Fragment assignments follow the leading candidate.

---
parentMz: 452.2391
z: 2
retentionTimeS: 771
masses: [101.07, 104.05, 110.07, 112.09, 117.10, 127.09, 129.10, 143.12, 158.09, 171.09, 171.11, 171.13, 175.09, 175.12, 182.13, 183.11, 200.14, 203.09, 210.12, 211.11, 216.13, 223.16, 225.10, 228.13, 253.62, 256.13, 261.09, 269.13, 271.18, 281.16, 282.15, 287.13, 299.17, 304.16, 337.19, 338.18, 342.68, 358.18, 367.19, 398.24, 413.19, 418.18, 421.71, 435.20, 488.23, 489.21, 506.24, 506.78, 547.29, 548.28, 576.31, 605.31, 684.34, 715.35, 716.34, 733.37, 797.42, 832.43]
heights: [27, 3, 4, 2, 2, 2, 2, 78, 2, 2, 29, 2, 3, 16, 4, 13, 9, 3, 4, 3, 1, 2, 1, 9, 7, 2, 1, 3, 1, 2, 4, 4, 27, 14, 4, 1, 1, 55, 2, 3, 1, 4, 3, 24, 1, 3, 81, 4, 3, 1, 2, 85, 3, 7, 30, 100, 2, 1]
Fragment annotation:
y6 733.37
y5 605.31
y4 506.24
a2 143.12
y6-H2O(2+) 358.18
y6-NH3 716.34
b2 171.11
immonium Q 101.07
b3 299.17
y3 435.20
y1 175.12
y2 304.16
internal VQ-CO 200.14
internal VQ 228.13
y6-H2O 715.35
y4(2+) 253.62
y2-NH3 287.13
b3-NH3 282.15
y3-NH3 418.18
y4-NH3 489.21
b4 398.24
internal AM-CO 175.09
internal AM 203.09
immonium M 104.05
b3-H2O 281.16
y1-NH3 158.09
y6(2+) 367.19
immonium R-NH3 112.09
y7 832.43
a3 271.18
internal ME 261.09
y4-H2O 488.23
Best candidate: AVQVAMER, 0.99
Modifications: none
Elemental formula: C37H66N12O12S
Monoisotopic mass: 902.4644 Da
Matched intensity: 90%
Cleavages seen: 7 of 7
Protein: Small ribosomal subunit protein uS3 (rpsC, B2UMT3)
Measured neutral mass: 902.464 Da

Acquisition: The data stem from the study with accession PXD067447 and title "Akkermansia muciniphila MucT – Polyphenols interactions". Origin (species): Akkermansia muciniphila ATCC BAA-835. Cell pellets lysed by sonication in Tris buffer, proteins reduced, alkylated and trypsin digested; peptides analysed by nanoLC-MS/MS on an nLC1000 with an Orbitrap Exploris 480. Conditions of this sample: strain: MucT (ATCC BAA-835); material: cells; medium: basal medium; treatment: vehicle control; time: 21 h. Proteins were subjected to digestion with trypsin. The peptide ions were fragmented by HCD; the mass spectrometer was Orbitrap Exploris 480.